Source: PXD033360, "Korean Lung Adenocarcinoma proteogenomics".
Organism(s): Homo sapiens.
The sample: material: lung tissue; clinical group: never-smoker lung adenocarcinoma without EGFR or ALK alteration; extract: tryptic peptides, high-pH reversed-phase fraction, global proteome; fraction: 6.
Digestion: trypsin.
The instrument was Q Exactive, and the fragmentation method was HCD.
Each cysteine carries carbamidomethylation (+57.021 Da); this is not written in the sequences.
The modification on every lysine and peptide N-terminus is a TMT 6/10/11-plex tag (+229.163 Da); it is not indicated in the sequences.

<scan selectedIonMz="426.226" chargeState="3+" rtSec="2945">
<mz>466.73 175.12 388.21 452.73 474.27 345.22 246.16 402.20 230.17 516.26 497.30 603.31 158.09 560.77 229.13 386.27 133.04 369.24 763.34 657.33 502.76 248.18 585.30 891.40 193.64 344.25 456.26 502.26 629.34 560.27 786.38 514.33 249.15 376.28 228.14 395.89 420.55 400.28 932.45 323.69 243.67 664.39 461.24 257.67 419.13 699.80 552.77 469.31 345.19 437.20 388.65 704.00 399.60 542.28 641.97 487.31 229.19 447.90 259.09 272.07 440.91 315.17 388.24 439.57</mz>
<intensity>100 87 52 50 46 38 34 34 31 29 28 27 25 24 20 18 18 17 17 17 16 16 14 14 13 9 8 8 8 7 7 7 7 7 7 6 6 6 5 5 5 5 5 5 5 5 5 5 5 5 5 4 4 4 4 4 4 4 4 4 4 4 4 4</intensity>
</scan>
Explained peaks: 175.12: y1, 246.16: y2, 345.22: y3, 474.27: y4, 603.31: y5, 763.34: y6, 891.40: y7, 386.27: b1, 193.64: b1(2+), 514.33: b2, 257.67: b2(2+), 402.20: b4(2+), 932.45: b5, 466.73: b5(2+), 516.26: b6(2+), 158.09: y1-NH3, 228.14: y2-H2O, 229.13: y2-NH3, 456.26: y4-H2O, 585.30: y5-H2O, 437.20: y7-H2O(2+), 497.30: b2-NH3, 249.15: b2-NH3(2+), 657.33: b3-NH3, 786.38: b4-NH3, 420.55: precursor-NH3(3+), 259.09: int(EE), 419.13: int(CEE), 133.04: imm(C(cam)), 230.17: cleaved tag
Interpretation: RQCEEVAR
Probability: 99%
PTMs: only the fixed ones
Formula: C48[13C]4H90N17[15N]O17S
Intensity explained: 68%
From protein: Galactokinase (GALK1, P51570)
Protein positions: 241-248
Protein's organism: Homo sapiens
Neutral mass: 1275.656 Da